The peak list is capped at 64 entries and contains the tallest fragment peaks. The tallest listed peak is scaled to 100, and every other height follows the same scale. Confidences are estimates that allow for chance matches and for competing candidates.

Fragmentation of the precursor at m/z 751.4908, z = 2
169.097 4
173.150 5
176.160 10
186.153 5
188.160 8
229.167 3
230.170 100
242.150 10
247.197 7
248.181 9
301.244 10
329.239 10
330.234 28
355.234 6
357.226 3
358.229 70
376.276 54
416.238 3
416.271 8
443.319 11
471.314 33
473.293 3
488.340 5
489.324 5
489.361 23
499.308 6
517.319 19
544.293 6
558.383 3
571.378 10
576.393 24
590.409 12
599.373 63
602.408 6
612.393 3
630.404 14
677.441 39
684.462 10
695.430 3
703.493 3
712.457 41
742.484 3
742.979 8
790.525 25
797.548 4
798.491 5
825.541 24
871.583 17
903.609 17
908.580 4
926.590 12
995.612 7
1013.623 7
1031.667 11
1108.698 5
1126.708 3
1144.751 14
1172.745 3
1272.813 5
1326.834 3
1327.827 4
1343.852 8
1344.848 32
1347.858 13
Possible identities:
1) (+229.16)-QLQLITSLK(+229.16) (prob. 99%)
Formula: C63[13C]8H126N14[15N]2O18 | Matched intensity: 72% | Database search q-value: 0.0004 | From protein: Shootin-1 (SHTN1, A0MZ66) | Residues: 9-17 | Measured neutral mass: 1500.967 Da
Explained peaks: 230.170 whole tag, 242.150 internal LQ, 330.234 a1, 355.234 internal LQL, 358.229 b1, 376.276 y1, 443.319 a2, 471.314 b2, 489.361 y2, 558.383 y3-H2O, 571.378 a3, 576.393 y3, 599.373 b3, 677.441 y4, 684.462 a4, 695.430 b4-NH3, 712.457 b4, 742.484 precursor-H2O(2+), 742.979 precursor-NH3(2+), 790.525 y5, 797.548 a5, 825.541 b5, 903.609 y6, 908.580 b6-H2O, 926.590 b6, 995.612 b7-H2O, 1013.623 b7, 1031.667 y7, 1108.698 b8-H2O, 1126.708 b8, 1144.751 y8

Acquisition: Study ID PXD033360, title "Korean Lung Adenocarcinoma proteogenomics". Sample origin: Homo sapiens. Sample conditions: material: lung tissue; clinical group: never-smoker lung adenocarcinoma without EGFR or ALK alteration; extract: tryptic peptides, high-pH reversed-phase fraction, global proteome; fraction: 2. The digestion used trypsin. Acquisition details: instrument Q Exactive, fragmentation HCD.